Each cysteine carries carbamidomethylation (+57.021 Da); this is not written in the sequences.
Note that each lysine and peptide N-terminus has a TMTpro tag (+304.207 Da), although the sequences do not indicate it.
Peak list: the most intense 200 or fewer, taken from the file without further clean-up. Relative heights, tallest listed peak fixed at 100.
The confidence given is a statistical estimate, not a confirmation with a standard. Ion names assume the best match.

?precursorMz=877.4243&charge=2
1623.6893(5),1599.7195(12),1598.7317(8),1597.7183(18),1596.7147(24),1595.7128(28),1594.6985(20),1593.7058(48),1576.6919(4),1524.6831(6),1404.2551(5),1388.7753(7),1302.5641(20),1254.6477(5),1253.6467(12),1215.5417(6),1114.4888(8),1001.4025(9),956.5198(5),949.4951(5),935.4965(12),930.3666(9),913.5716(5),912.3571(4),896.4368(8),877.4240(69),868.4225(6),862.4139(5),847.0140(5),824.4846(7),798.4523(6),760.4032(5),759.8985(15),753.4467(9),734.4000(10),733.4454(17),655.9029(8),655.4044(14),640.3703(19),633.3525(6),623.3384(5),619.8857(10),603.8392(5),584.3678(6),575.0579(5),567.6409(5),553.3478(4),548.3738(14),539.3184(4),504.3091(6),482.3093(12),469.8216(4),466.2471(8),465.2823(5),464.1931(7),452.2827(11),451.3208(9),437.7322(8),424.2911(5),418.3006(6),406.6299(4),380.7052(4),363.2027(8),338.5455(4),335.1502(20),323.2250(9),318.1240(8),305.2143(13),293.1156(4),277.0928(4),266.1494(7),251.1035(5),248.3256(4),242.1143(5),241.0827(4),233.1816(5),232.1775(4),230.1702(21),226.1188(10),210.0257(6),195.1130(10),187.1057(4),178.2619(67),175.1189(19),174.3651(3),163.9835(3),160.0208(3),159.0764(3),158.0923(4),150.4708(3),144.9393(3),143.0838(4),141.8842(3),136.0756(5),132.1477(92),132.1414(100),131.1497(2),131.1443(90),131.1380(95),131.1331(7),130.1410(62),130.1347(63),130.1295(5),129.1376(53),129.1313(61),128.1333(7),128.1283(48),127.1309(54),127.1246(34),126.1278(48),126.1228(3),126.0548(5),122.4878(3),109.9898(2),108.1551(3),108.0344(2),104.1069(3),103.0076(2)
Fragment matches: 132.1414 [tag reporter] | 131.1380 [tag reporter] | 132.1477 [tag reporter] | 131.1443 [tag reporter] | 877.4240 [p²⁺] | 130.1347 [tag reporter] | 130.1410 [tag reporter] | 129.1313 [tag reporter] | 127.1309 [tag reporter] | 129.1376 [tag reporter] | 126.1278 [tag reporter] | 128.1283 [tag reporter] | 127.1246 [tag reporter] | 335.1502 [y2] | 1302.5641 [y11] | 640.3703 [b3] | 175.1189 [y1] | 305.2143 [cleaved tag] | 452.2827 [b1] | 753.4467 [b4] | 930.3666 [y7] | 1001.4025 [y8] | 318.1240 [y2-NH3] | 1114.4888 [y9] | 824.4846 [b5] | 128.1333 [tag reporter] | 464.1931 [y3] | 131.1331 [tag reporter] | 1215.5417 [y10] | 868.4225 [p-H2O²⁺] | 136.0756 [immonium Y] | 424.2911 [a1] | 130.1295 [tag reporter] | 912.3571 [y7-H2O] | 539.3184 [b2] | 158.0923 [y1-NH3] | 126.1228 [tag reporter] | 131.1497 [tag reporter]
ID: FSTIASSYEECR
Confidence in the match: secure
Could also be: -
Molecular formula: C69[13C]7H117N17[15N]2O26S
Matched intensity: 62%
Bonds covered: 8 of 11
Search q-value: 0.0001
Order not fixed by the main ion series: S6-E9

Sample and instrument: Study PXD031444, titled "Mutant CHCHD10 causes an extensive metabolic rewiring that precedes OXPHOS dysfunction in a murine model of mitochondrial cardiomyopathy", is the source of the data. The analysed material came from Mus musculus. Recorded for this sample: material: heart. Enzyme: trypsin. The spectra come from Orbitrap Fusion Lumos, and fragmentation was by HCD.